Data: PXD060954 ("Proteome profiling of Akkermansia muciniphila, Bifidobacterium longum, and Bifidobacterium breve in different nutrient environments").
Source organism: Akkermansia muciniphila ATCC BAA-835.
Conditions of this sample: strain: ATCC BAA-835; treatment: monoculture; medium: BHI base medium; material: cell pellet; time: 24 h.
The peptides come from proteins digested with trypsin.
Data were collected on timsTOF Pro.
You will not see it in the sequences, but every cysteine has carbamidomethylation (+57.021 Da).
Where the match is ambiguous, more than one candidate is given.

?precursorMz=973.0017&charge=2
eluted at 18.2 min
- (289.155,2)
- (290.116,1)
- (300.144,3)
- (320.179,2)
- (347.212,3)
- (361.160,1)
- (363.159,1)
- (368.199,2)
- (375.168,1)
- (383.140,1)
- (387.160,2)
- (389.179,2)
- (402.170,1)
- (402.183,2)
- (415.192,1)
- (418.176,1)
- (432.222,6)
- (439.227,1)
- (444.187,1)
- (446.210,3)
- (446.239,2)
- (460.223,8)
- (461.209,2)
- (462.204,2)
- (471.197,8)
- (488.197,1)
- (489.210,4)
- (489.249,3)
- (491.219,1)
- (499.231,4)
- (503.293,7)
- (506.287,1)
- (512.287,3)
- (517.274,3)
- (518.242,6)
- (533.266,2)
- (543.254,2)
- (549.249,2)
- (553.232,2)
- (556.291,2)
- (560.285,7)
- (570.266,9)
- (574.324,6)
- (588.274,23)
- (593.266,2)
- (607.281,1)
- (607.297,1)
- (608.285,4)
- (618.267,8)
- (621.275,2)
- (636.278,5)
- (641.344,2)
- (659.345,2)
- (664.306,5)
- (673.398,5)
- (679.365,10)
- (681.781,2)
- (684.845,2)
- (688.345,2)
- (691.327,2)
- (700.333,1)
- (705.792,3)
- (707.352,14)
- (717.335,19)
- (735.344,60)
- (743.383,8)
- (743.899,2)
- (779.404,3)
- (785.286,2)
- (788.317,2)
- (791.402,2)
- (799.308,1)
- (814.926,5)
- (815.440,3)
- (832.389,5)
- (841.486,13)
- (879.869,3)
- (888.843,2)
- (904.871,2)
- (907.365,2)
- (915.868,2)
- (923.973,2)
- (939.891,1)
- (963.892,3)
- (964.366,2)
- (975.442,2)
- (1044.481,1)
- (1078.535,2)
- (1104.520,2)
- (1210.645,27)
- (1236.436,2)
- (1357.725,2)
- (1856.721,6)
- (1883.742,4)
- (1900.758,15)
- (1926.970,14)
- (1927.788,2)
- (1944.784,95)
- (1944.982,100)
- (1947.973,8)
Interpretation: VSMAAGAFPSNAPAVASAAVR
Match confidence: fairly high
Formula: C84H137N25O26S
Precursor mass error: +0.1 ppm
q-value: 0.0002
Source protein: Uncharacterized protein (Amuc_1411, B2UKW1)
Precursor neutral mass: 1943.989 Da
Peptide ends: one end was not made by the enzyme
Order taken from the database: V1-A4, G6-A7, S10-A12, P13-A14, S17-R21
Annotated peaks: 1944.982 parent | 735.344 b8 | 1210.645 y13 | 588.274 b7 | 717.335 b8-H2O | 707.352 a8 | 841.486 y9 | 679.365 y14++ | 570.266 b7-H2O | 743.383 y16++ | 460.223 b5 | 560.285 a7 | 503.293 y5 | 432.222 a5 | 574.324 y6 | 673.398 y7 | 832.389 b9 | 499.231 b6-H2O | 389.179 b4 | 1357.725 y14 | 1104.520 b12 | 290.116 int. SMA